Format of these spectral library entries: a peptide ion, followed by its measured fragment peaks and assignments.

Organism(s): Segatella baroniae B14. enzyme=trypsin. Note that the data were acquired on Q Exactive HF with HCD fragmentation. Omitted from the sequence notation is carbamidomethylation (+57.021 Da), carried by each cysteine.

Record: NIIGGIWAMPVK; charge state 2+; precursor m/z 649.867
106.498  1, 119.062  1, 120.081  3, 129.102  3 (y1-H2O), 130.086  3 (y1-NH3)
136.075  2, 141.102  6, 143.117  1 (int IG-CO), 147.113  7 (y1), 155.118  10
159.091  3 (W immonium), 169.133  3 (int PV-CO), 171.113  2 (int IG), 183.113  11, 197.129  3 (int PV)
199.181  2, 200.139  100 (a2), 204.134  1, 228.134  41 (b2), 233.128  1
246.181  2 (y2), 258.123  2 (int WA), 261.122  2, 282.181  1, 296.196  2
299.171  1, 300.155  2, 313.223  3 (a3), 323.209  2 (b3-H2O), 324.192  1 (b3-NH3)
325.223  1 (y3-H2O), 328.169  1 (int MPV), 341.218  8 (b3), 343.233  33 (y3), 351.202  5
389.163  1 (int WAM), 414.211  2 (int GGIW), 428.230  2 (int GIWA), 430.212  1, 456.265  1 (y4-H2O)
457.258  3, 474.274  12 (y4), 485.250  9, 523.253  1, 540.294  1
543.296  1, 545.313  6 (y5), 553.315  1, 570.341  2, 588.294  3
598.337  5, 616.290  8, 640.342  1, 684.351  1, 701.379  2
729.373  5, 731.391  13 (y6), 844.473  2 (y7), 901.496  7 (y8), 937.482  1
938.477  2, 958.518  34 (y9), 1071.600  33 (y10), 1194.669  3
Reliability: 0.99

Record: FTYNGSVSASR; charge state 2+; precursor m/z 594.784
86.097  4, 86.373  3, 91.055  4, 103.055  4, 104.491  3
119.049  3, 120.081  85 (F immonium), 136.076  100 (Y immonium), 158.093  3 (y1-NH3), 159.091  4
175.119  9 (y1), 176.107  65, 181.097  4, 186.091  7, 203.118  3
221.128  70 (a2), 231.113  23 (b2-H2O), 233.092  7, 237.123  26 (int TY-CO), 245.124  3 (y2-NH3)
247.107  3 (int TY-H2O), 249.123  33 (b2), 250.121  6 (int YN-CO), 261.087  5, 262.151  7 (y2)
265.118  7 (int TY), 278.113  13 (int YN), 301.119  2, 333.188  8 (y3), 335.135  4 (int YNG)
349.155  2, 366.181  2, 377.145  4, 379.162  2 (int TYN), 387.129  4
394.176  12 (b3-H2O), 403.195  4 (y4-NH3), 405.139  2, 420.220  39 (y4), 453.210  3
461.722  3 (y9-H2O 2+), 462.216  2 (y9-NH3 2+), 481.207  3, 519.289  27 (y5), 586.274  2 (parent-NH3 2+)
606.320  22 (y6), 645.333  4 (y7-H2O), 646.322  2 (y7-NH3), 663.342  74 (y7), 742.347  6
743.340  3, 759.374  4 (y8-H2O), 760.359  16 (y8-NH3), 777.385  84 (y8), 788.354  4
922.438  4 (y9-H2O), 923.423  17 (y9-NH3), 940.448  74 (y9), 951.418  2, 1023.490  2 (y10-H2O)
1024.472  5 (y10-NH3), 1041.496  13 (y10), 1051.479  3, 1052.467  3
Reliability: 0.99

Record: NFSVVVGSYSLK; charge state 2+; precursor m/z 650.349
104.053  4, 120.081  53 (F immonium), 129.102  11 (y1-H2O), 130.065  14, 130.086  7 (y1-NH3)
136.076  5 (Y immonium), 147.113  14 (y1), 159.112  5 (int SV-CO), 171.149  3, 172.076  4
175.086  13, 187.107  6 (int SV), 199.147  4, 199.180  21, 217.097  23
227.175  6, 234.123  100 (a2), 245.092  17 (b2-NH3), 260.196  10 (y2), 262.118  59 (b2)
268.164  3 (int SVV-H2O), 286.176  7 (int SVV), 290.114  6, 313.125  3, 314.112  9
316.165  8, 331.139  69 (b3-H2O), 333.215  3, 344.160  3, 347.229  16 (y3)
349.151  15 (b3), 377.145  5, 395.156  4 (int GSYS), 413.180  6, 430.208  22 (b4-H2O)
431.203  5, 448.220  6 (b4), 476.210  3, 490.228  3, 510.291  11 (y4)
529.277  3 (b5-H2O), 530.259  3 (b5-NH3), 547.286  4 (b5), 575.280  3, 589.301  3
597.324  9 (y5), 603.309  4, 618.357  3, 636.340  3 (y6-H2O), 641.335  4
654.345  51 (y6), 702.386  3, 748.388  3, 749.394  3, 753.414  49 (y7)
767.897  4, 834.475  3 (y8-H2O), 852.482  58 (y8), 860.934  6, 896.463  3
951.551  24 (y9), 1020.569  4 (y10-H2O), 1038.582  50 (y10), 1195.634  5
Reliability: 0.99

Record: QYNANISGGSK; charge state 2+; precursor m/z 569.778
83.061  5, 84.045  12 (Q-NH3 immonium), 84.081  10 (K-NH3 immonium), 86.097  5 (L/I immonium), 87.056  10 (N immonium)
88.040  3, 101.071  12 (a1), 129.103  16 (y1-H2O), 130.086  7 (y1-NH3), 136.076  25 (Y immonium)
147.113  11 (y1), 158.093  5 (int NA-CO), 186.088  9 (int NA), 202.086  7, 216.134  5 (y2-H2O)
219.113  6, 234.145  12 (y2), 246.124  35, 247.108  68, 264.134  37 (a2)
274.119  18 (b2-H2O), 275.102  20 (b2-NH3), 283.104  7, 291.168  10 (y3), 292.130  9 (b2)
300.130  6 (int NAN), 344.125  7, 348.188  34 (y4), 388.161  9 (b3-H2O), 389.146  61 (b3-NH3)
417.211  6 (y5-H2O), 435.220  79 (y5), 459.199  7 (b4-H2O), 460.183  14 (b4-NH3), 512.178  8
529.203  5, 530.290  4 (y6-H2O), 544.245  3, 548.304  36 (y6), 551.770  7
552.263  13, 557.200  8, 558.289  4, 560.774  100 (parent-H2O 2+), 573.243  12 (b5-H2O)
574.233  6, 645.321  8 (y7-NH3), 662.347  52 (y7), 673.318  4, 686.327  7 (b6-H2O)
687.315  7 (b6-NH3), 716.362  4 (y8-NH3), 733.384  37 (y8), 743.370  4, 744.362  3
776.429  6, 813.377  7, 829.414  3 (y9-H2O), 830.398  12 (y9-NH3), 847.428  57 (y9)
858.397  6, 887.403  5 (b9-H2O), 939.494  5, 1010.494  10 (y10)
Reliability: 0.99

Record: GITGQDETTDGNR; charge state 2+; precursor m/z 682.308
100.817  4, 101.072  10 (Q immonium), 131.082  2 (int TG-CO), 143.118  51 (a2), 159.076  11 (int TG)
169.060  3, 171.113  25 (b2), 175.119  9 (y1), 176.103  12, 186.088  6 (int GQ)
215.568  9, 217.081  2 (int TD), 227.139  5, 244.093  3 (int QD), 254.151  4 (b3-H2O)
269.123  3 (int TGQ-H2O), 272.161  10 (b3), 287.136  13 (int TGQ), 289.162  3 (y2), 291.083  2
301.214  2, 311.172  7 (b4-H2O), 344.157  3, 346.182  38 (y3), 385.138  3
402.160  5 (int TGQD), 413.132  3, 429.248  2 (a5), 439.228  2 (b5-H2O), 457.241  3 (b5)
461.211  13 (y4), 478.161  3, 496.162  2, 500.712  3, 509.219  11 (y9-H2O 2+)
518.220  7 (y9 2+), 529.214  3, 536.416  2, 538.217  6 (y10-NH3 2+), 546.732  3 (y10 2+)
562.258  19 (y5), 568.231  2, 579.738  6, 588.250  10 (y11-H2O 2+), 588.744  9 (y11-NH3 2+)
597.251  8 (y11 2+), 618.307  5, 646.278  3 (y6-NH3), 663.307  49 (y6), 673.296  4 (parent-H2O 2+)
774.346  4 (y7-H2O), 792.347  29 (y7), 889.364  7 (y8-H2O), 890.351  5 (y8-NH3), 907.375  100 (y8)
1017.419  4 (y9-H2O), 1018.414  10, 1035.432  13 (y9), 1074.464  3, 1075.426  4 (y10-NH3)
1092.455  40 (y10), 1175.476  4, 1193.505  28 (y11), 1194.494  10
Reliability: 0.99